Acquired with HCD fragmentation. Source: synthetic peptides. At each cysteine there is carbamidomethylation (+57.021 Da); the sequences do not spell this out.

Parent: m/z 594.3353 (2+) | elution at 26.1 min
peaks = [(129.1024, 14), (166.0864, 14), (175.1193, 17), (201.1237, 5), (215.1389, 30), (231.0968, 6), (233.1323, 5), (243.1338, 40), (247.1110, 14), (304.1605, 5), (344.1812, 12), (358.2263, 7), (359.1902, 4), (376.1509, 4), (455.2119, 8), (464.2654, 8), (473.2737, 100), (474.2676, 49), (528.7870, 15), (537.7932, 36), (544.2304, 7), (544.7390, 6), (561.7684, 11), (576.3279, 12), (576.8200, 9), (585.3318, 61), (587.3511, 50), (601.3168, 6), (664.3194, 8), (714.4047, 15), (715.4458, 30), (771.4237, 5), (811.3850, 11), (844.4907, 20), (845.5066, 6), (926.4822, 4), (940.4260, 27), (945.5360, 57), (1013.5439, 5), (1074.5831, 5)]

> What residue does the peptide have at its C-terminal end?
Residue: arginine (R).

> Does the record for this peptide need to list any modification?
Nope.

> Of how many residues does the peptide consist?
The peptide is 10 residues long.

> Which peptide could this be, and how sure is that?
1. LETEKLGLER: 0.99

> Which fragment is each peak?
ion	m/z
y1	175.1193
a2	215.1389
int ET	231.0968
b2	243.1338
y2	304.1605
b3	344.1812
y6^2+	358.2263
int TEK	359.1902
b4-18	455.2119
y8-18^2+	464.2654
y8^2+	473.2737
y4	474.2676
y9-18^2+	528.7870
y9^2+	537.7932
p-18^2+	585.3318
y5	587.3511
b5	601.3168
b6	714.4047
y6	715.4458
b7	771.4237
y7	844.4907
y8	945.5360
b9	1013.5439
y9	1074.5831

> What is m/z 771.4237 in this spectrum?
The identity of the m/z 771.4237 peak is b7: the first 7 residues (LETEKLG), charge 1+.

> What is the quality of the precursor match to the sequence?
m/z calculated: 594.3352. Resulting error: +0.2 ppm.

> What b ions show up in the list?
b2, b3, b5, b6, b7 and b9.